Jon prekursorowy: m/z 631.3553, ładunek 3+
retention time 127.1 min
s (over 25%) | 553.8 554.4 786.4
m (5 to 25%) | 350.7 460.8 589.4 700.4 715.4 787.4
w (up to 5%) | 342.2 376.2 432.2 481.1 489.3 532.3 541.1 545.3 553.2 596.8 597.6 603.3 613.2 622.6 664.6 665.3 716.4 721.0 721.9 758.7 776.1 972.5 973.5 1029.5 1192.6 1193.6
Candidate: IVEPYIAWGYPNLK(tmt)
Reliability: 0.99
Other possibilities: none
Modifications: a TMT 6/10/11-plex tag on K14; Molecular formula: C90[13C]4H139N18[15N]O22; Monoisotopic mass: 1891.0447 Da; Error: -0.3 ppm; Matched intensity: 80%; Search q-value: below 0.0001; Species: Homo sapiens; Precursor neutral mass: 1891.044 Da
Explained peaks: 342.2 -> b3, 350.7 -> y4^2+, 376.2 -> y1, 460.8 -> y6^2+, 489.3 -> y2, 553.8 -> y7^2+, 589.4 -> y8^2+, 700.4 -> y4, 715.4 -> b6, 716.4 -> b6 iso1, 776.1 -> y11^2+, 786.4 -> b7, 787.4 -> b7 iso1, 972.5 -> b8, 973.5 -> b8 iso1, 1029.5 -> b9, 1192.6 -> b10, 1193.6 -> b10 iso1

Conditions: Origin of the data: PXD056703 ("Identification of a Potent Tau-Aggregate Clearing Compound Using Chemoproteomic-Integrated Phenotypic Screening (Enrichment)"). The specimen is from Homo sapiens. Sample conditions: strain: SH-SY5Y; material: cell lysate; extract: streptavidin enrichment of probe-labelled proteins. Proteolysis was carried out with trypsin. Instrument: Orbitrap Fusion Lumos; fragmentation: CID. Expect fragment mass errors of up to 0.5 m/z.